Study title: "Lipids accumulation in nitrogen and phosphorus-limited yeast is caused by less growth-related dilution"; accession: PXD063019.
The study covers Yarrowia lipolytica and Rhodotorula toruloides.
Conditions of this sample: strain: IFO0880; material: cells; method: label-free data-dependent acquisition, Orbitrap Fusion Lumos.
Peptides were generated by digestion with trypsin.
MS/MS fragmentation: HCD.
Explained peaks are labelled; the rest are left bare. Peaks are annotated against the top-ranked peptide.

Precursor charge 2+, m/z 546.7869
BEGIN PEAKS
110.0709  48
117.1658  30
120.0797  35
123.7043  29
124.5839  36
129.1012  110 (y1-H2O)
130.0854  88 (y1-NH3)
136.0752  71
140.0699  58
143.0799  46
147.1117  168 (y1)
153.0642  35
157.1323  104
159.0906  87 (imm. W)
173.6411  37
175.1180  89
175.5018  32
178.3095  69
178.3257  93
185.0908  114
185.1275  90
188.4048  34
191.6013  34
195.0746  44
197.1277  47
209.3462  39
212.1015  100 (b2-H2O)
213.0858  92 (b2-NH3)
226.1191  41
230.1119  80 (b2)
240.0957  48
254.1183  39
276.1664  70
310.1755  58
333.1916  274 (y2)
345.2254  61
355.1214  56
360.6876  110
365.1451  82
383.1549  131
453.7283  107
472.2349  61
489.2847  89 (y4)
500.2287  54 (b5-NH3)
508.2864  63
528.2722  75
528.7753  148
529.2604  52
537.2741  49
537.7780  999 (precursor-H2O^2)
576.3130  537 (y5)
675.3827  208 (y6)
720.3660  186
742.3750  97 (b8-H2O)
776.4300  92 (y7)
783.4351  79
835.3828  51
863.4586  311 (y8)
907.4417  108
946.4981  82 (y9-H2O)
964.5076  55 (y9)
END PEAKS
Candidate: QTSTVSGVWK
Match probability: 99%
Calculated monoisotopic mass: 1091.5611 Da
Precursor mass error: -1.7 ppm
Intensity explained: 55%
Observed mass: 1091.559 Da
Order not fixed by the main ion series: G7-V8